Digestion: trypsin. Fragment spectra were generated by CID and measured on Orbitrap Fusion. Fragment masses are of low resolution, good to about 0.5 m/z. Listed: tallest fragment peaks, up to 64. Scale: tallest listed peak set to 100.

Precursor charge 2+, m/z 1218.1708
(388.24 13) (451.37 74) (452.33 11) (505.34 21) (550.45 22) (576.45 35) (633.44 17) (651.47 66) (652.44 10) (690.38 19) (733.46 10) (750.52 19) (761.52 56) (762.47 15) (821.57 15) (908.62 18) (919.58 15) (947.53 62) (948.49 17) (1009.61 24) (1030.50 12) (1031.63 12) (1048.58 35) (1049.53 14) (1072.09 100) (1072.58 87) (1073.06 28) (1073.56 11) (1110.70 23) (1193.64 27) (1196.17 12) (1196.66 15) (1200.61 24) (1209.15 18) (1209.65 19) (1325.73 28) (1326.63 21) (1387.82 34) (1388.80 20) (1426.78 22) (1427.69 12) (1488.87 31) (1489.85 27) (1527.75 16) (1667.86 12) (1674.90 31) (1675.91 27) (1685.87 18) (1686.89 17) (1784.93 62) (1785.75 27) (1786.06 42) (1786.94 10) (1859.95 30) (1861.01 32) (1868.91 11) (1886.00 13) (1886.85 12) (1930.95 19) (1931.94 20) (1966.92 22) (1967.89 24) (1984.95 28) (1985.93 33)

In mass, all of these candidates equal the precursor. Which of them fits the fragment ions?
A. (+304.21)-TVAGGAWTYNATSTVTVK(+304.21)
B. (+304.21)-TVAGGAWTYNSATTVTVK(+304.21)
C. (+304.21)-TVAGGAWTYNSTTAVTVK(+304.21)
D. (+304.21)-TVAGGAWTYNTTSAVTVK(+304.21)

D: (+304.21)-TVAGGAWTYNTTSAVTVK(+304.21). Matching the b and y ions to the spectrum gives 22 for A, 22 for B, 23 for C and 27 for D.

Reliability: 99%
Fragment assignments: y1 (451.37), y2 (550.45), y3 (651.47), y4 (750.52), y5 (821.57), y6 (908.62), y7 (1009.61), y8 (1110.70), y10 (1387.82), y11 (1488.87), y12 (1674.90), y15 (1859.95), y16 (1930.95), b2 (505.34), b3 (576.45), b4 (633.44), b5 (690.38), b6 (761.52), b7 (947.53), b8 (1048.58), b10 (1325.73), b11 (1426.78), b12 (1527.75), b14 (1685.87), b15 (1784.93), b16 (1886.00), b17 (1984.95), b8-18 (1030.50), b9-18 (1193.64), b14-18 (1667.86), b16-17 (1868.91), a7 (919.58), a6 or y4-17 (733.46), p-18^2 (1209.15), y1 M+1 (452.33), y3 M+1 (652.44), b6 M+1 (762.47), b7 M+1 (948.49), b8 M+1 (1049.53), b10 M+1 (1326.63), y10 M+1 (1388.80), b11 M+1 (1427.69), y11 M+1 (1489.85), y12 M+1 (1675.91), b14 M+1 (1686.89), b15 M+1 (1785.75), y15 M+1 (1861.01), b16 M+1 (1886.85), y16 M+1 (1931.94), b17 M+1 (1985.93)